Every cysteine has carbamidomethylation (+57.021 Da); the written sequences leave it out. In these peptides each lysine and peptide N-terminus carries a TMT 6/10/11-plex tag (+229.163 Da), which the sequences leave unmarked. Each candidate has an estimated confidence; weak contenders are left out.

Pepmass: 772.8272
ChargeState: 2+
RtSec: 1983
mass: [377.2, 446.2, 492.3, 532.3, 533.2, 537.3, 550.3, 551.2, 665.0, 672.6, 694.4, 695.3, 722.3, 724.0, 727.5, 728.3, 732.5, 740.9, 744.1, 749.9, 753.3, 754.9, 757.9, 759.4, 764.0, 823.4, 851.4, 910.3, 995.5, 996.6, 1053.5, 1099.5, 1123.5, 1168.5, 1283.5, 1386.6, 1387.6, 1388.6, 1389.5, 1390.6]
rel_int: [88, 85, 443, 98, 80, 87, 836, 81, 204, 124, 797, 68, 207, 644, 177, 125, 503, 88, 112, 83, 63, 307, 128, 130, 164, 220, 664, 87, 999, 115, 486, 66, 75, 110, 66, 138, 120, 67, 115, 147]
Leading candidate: FDSDEGDQCSR (99%)
Mods: only the fixed ones
Molecular formula: C58[13C]4H94N17[15N]O26S
Theoretical neutral mass: 1543.6412 Da
Explained intensity: 60%
Backbone bonds with an ion: 7 of 10
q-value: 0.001
Order not fixed by the main ion series: S3-D4, G6-D7, S10-R11
Marked peaks: {"b1": 377.2, "b2": 492.3, "y4-H2O": 532.3, "y4": 550.3, "y4 iso1": 551.2, "b4": 694.4, "b4 iso1": 695.3, "y6": 722.3, "prec-H2O++": 764.0, "b5": 823.4, "y7": 851.4, "b7": 995.5, "b7 iso1": 996.6, "y9": 1053.5, "b8": 1123.5, "y10": 1168.5, "b9": 1283.5}

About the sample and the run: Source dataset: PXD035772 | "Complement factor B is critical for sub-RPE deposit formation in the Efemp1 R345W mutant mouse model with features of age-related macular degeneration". Sample origin: Mus musculus. Peptides were generated by digestion with trypsin. Which instrument and fragmentation? Orbitrap Fusion Lumos and CID. Fragments were measured at unit resolution, so match them within 0.5 m/z.